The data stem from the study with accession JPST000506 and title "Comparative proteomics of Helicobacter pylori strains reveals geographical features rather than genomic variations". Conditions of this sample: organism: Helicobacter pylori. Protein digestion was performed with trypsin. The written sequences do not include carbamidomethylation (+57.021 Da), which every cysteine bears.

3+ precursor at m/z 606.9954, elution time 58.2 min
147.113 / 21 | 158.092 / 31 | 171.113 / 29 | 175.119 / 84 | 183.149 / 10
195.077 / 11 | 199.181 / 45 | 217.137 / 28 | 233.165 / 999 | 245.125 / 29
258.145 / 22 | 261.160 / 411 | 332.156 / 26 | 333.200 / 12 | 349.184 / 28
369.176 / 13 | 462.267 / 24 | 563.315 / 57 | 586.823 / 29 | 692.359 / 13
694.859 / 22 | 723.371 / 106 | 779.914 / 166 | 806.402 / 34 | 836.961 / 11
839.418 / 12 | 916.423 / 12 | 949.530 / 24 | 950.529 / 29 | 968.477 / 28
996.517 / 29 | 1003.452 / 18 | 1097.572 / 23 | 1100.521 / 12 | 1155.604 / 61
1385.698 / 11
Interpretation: FLLGSEPLRNETISSR
P(correct): 50%
Other contenders: FLLGSEPLRNETLSSR (prob. 50%)
Measured neutral mass: 1817.964 Da
Fragment matches, taking the likeliest candidate:
158.092	y1-NH3
171.113	internal LG
175.119	y1
233.165	a2
245.125	y2-NH3
258.145	internal LGS
261.160	b2
332.156	y3-NH3
349.184	y3
462.267	y4
563.315	y5
586.823	y10 2+
692.359	y6
694.859	y12 2+
723.371	y13 2+
779.914	y14 2+
806.402	y7
1155.604	y10-NH3